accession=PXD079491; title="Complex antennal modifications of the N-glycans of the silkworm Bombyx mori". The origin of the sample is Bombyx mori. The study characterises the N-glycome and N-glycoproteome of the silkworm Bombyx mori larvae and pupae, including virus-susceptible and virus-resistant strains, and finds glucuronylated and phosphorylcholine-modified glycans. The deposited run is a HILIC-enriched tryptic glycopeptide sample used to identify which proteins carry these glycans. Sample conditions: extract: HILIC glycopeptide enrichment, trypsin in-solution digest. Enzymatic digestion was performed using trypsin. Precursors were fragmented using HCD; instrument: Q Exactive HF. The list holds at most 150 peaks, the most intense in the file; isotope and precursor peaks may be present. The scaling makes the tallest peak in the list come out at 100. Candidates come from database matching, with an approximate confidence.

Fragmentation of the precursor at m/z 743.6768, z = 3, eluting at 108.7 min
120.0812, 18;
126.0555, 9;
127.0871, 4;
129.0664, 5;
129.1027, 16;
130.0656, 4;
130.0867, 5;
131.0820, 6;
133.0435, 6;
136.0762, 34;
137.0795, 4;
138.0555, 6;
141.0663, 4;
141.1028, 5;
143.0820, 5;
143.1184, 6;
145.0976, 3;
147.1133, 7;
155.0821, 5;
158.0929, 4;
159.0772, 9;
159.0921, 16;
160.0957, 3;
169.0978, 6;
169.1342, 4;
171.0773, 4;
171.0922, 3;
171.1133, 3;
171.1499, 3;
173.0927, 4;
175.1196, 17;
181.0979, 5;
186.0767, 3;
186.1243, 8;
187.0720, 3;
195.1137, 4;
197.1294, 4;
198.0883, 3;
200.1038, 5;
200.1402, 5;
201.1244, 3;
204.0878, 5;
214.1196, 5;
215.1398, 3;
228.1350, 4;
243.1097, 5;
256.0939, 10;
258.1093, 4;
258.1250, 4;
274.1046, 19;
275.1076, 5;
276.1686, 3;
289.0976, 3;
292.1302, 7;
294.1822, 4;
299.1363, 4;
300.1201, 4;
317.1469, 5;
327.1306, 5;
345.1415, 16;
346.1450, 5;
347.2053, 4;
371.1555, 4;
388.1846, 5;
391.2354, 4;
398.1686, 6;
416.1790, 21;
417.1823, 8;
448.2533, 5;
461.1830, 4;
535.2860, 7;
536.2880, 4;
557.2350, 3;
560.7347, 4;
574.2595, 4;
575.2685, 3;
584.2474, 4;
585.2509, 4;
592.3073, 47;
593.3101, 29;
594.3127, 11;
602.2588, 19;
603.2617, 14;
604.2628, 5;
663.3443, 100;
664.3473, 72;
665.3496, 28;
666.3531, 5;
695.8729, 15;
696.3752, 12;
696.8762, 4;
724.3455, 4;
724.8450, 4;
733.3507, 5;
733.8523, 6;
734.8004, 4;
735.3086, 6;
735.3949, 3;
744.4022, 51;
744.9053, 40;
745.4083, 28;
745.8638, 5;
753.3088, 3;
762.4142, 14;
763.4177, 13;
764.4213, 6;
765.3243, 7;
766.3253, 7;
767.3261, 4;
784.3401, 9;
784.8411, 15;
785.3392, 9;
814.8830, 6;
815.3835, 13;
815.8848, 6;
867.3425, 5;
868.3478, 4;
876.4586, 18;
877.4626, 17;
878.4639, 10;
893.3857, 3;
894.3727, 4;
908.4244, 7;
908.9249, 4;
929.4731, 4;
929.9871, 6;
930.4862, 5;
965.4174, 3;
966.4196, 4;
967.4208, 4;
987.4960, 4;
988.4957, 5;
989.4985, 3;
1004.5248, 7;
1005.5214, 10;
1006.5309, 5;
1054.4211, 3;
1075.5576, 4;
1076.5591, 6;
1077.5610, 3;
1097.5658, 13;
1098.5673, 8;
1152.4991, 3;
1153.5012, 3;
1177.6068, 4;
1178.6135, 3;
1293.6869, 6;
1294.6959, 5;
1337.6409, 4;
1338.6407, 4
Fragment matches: internal AG 129.0664; a2 131.0820; immonium C(cam) 133.0435; immonium Y 136.0762; immonium Y isotope 137.0795; b2-H2O 141.0663; internal AA 143.0820; internal VA-CO 143.1184; internal TA-CO 145.0976; internal TA-H2O 155.0821; y1-NH3 158.0929; b2 159.0772; immonium W 159.0921; immonium W isotope 160.0957; internal VA 171.1133; internal TA 173.0927; y1 175.1196; internal NV-CO 186.1243; internal DA 187.0720; internal AQ 200.1038; internal NV 214.1196; internal VAG 228.1350; internal QN 243.1097; b3-H2O 256.0939; internal DAA 258.1093; internal AW 258.1250; b3 274.1046; b3 isotope 275.1076; y2 276.1686; internal QC(cam) 289.0976; internal YQ 292.1302; a4 317.1469; b4-H2O 327.1306; b4 345.1415; b4 isotope 346.1450; y3 347.2053; a5 388.1846; b5-H2O 398.1686; b5 416.1790; b5 isotope 417.1823; y4 448.2533; internal QC(cam)TA 461.1830; y5 535.2860; y5 isotope 536.2880; b6-H2O 584.2474; y6 592.3073; y6 isotope 593.3101; y6 2nd isotope 594.3127; b6 602.2588; b6 isotope 603.2617; b6 2nd isotope 604.2628; y7 663.3443; y7 isotope 664.3473; y7 2nd isotope 665.3496; y7 3rd isotope 666.3531; y8 762.4142; y8 isotope 763.4177; y8 2nd isotope 764.4213; b7 765.3243; y9 876.4586; y9 isotope 877.4626; y9 2nd isotope 878.4639; b8 893.3857; y10-NH3 987.4960; y10-NH3 isotope 988.4957; y10-NH3 2nd isotope 989.4985; y10 1004.5248; y11 1075.5576; y11 isotope 1076.5591; y11 2nd isotope 1077.5610
ID: ASDAAWYQC(cam)TAQNVAGSTATR (confident, 99%)
Elemental formula: C92H141N29O34S | Cleavages seen: 18 of 20 | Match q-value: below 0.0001 | Protein's organism: Bombyx mori | Observed mass: 2228.009 Da